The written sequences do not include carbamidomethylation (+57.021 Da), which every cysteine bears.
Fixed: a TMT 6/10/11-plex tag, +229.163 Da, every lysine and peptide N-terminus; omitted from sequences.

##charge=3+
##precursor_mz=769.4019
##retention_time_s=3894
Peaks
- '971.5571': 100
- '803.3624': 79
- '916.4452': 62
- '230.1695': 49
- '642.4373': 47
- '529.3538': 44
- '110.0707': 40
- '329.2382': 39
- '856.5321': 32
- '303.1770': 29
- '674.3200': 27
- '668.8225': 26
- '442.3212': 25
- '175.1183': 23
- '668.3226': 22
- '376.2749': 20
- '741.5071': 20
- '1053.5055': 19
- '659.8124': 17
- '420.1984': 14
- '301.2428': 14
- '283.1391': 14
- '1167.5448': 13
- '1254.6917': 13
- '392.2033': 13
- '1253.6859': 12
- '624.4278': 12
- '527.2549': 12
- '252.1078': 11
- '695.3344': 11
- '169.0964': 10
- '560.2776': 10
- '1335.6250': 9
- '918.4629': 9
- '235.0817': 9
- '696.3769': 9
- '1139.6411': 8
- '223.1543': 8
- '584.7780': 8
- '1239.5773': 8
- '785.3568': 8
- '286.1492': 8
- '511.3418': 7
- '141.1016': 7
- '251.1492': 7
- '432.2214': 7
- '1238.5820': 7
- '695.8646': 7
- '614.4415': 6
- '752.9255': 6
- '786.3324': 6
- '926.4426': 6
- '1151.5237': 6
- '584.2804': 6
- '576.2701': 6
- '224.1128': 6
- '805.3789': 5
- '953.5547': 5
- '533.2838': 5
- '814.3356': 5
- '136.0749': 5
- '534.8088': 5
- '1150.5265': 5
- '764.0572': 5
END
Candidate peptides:
#1 VLSLVDDPANHIENQEQR, probability 0.99
Elemental formula: C95[13C]4H161N28[15N]O34 | Monoisotopic mass: 2305.1865 Da | Precursor mass error: -1.2 ppm | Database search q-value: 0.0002 | Species: Mus musculus | Order not fixed by the main ion series: none
What each peak is: y1 +R = 175.1183 | y2 +Q = 303.1770 | y3 +E = 432.2214 | y4 +Q = 560.2776 | y5 +N = 674.3200 | y6 +E = 803.3624 | y7 +I = 916.4452 | y8 +H = 1053.5055 | y8 2+ = 527.2549 | y9 +N = 1167.5448 | y9 2+ = 584.2804 | y10 +A = 1238.5820 | y11 +P = 1335.6250 | y11 2+ = 668.3226 | b1 +V = 329.2382 | b2 +L = 442.3212 | b3 +S = 529.3538 | b4 +L = 642.4373 | b5 +V = 741.5071 | b6 +D = 856.5321 | b7 +D = 971.5571 | b9 +PA = 1139.6411 | b10 +N = 1253.6859 | y2-NH3 = 286.1492 | y6-H2O = 785.3568 | y6-NH3 = 786.3324 | y9-NH3 = 1150.5265 | y11-NH3 2+ = 659.8124 | b3-H2O = 511.3418 | b4-H2O = 624.4278 | b7-H2O = 953.5547 | a1 = 301.2428 | a4 = 614.4415 | int. PA-CO = 141.1016 | int. PA = 169.0964 | int. HI-CO = 223.1543 | int. NH-CO = 224.1128 | int. HI = 251.1492 | int. NH = 252.1078 | int. PAN = 283.1391 | int. PANH = 420.1984 | int. PANHI = 533.2838 | immonium H = 110.0707 | intact tag = 230.1695 | y9 2+ 13C = 584.7780 | y11 2+ 13C = 668.8225 | y9-NH3 13C = 1151.5237 | y10 13C = 1239.5773 | b10 13C = 1254.6917

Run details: Organisms in this study: Homo sapiens and Mus musculus. The protease used was trypsin. Method used for fragmentation: HCD.